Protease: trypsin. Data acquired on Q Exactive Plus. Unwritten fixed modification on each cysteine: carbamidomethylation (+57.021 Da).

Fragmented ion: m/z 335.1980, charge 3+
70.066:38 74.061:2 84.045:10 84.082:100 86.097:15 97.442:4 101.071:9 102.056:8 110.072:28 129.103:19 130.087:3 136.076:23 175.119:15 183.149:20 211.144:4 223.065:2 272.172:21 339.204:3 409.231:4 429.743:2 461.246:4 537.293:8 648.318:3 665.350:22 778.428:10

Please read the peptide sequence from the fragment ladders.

For precursor m/z 335.1980 and charge 3+: neutral mass 1002.572 Da.

Reading the y ions from the C-terminus, with water plus a proton (19.018) as the start:
y1 175.119: +156.101 = R
y2 272.172: +97.053 = P
y3 409.231: +137.059 = H
y4 537.293: +128.062 = Q
y5 665.350: +128.057 = Q
y6 778.428: +113.078 = L/I
From the last y ion up to MH+: 225.15 = perhaps K + P (order unknown)

Reading, N- to C-terminus: <225.15>LQQHPR (unresolved stretches are given as masses). Any L could be I.

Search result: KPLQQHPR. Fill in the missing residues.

225.15: KP, 225.148 by calculation
The peptide's calculated mass is 1002.572 Da.

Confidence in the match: 0.99
Ion assignments:
ion	m/z
imm P	70.066
imm Q-NH3	84.045
imm K-NH3	84.082
imm L/I	86.097
imm Q	101.071
imm H	110.072
y1	175.119
int(PL-CO)	183.149
int(PL)	211.144
y2	272.172
int(PLQ)	339.204
y3	409.231
y4	537.293
y5-NH3	648.318
y5	665.350
y6	778.428